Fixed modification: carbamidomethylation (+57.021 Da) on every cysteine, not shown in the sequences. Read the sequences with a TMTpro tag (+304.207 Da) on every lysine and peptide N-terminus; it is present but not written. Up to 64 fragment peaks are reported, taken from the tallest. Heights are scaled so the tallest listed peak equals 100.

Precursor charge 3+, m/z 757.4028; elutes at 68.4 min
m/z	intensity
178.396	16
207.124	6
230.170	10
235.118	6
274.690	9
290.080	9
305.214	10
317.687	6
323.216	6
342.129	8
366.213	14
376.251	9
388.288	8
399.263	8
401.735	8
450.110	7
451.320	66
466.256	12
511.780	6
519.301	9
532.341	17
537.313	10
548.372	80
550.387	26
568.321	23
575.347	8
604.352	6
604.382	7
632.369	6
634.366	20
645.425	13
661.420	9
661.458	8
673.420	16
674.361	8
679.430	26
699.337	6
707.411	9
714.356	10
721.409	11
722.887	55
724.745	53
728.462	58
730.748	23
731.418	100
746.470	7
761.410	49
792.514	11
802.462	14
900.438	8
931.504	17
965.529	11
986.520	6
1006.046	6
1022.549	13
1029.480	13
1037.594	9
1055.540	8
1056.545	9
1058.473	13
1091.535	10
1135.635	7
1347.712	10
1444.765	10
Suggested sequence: AGVLT[+79.9663]PPDLGPHPPPPAPR - 99%
Calculated monoisotopic mass: 2269.1945 Da
Precursor mass error: -3.5 ppm
Matched intensity: 45%
Bonds covered: 11 of 18
Protein match: Protein capicua homolog (CIC, Q96RK0)
Precursor neutral mass: 2269.187 Da
Annotation: [(537.313, "y(5)"), (634.366, "y(6)"), (317.687, "y(6)++"), (731.418, "y(7)"), (366.213, "y(7)++"), (965.529, "y(9)"), (1022.549, "y(10)"), (511.780, "y(10)++"), (1135.635, "y(11)"), (568.321, "y(11)++"), (1347.712, "y(13)"), (674.361, "y(13)++"), (1444.765, "y(14)"), (722.887, "y(14)++"), (376.251, "b(1)"), (532.341, "b(3)"), (645.425, "b(4)"), (728.462, "b(5)-H3PO4"), (1037.594, "b(8)-H3PO4"), (721.409, "b(12)-H3PO4++"), (724.745, "precursor-H3PO4+++"), (207.124, "internal-PH-CO"), (235.118, "internal-PH"), (305.214, "intact tag")]

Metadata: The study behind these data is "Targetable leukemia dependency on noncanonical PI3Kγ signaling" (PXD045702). Derived from Homo sapiens. Urea lysis, reduction/alkylation, LysC/trypsin digestion, TMTpro-18plex labelling, Fe-NTA phosphopeptide enrichment (mini-phos), StageTip desalting; nanoLC on Accucore C18 column, Orbitrap Fusion Lumos with FAIMSpro, high-resolution MS2. Recorded for this sample: extract: phosphopeptide enrichment (Fe-NTA). The proteins had been digested by trypsin. Which instrument and fragmentation? Orbitrap Fusion Lumos and HCD.